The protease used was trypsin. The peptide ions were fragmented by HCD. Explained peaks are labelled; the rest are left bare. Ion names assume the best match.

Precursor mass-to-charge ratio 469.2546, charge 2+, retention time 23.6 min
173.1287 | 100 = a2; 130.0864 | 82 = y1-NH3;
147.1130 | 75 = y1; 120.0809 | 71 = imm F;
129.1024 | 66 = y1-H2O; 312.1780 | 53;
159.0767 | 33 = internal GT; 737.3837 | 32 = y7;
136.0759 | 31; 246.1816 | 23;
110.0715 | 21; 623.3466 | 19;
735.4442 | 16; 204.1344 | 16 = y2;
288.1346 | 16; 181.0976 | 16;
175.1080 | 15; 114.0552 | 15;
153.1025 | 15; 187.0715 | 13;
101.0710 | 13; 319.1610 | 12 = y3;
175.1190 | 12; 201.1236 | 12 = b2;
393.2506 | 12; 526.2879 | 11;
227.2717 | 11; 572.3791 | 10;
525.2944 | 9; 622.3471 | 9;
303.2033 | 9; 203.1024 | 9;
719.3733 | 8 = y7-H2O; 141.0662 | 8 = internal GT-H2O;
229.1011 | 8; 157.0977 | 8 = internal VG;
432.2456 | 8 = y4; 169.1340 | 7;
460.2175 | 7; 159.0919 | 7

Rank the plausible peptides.
TVGTFLDGK - 0.99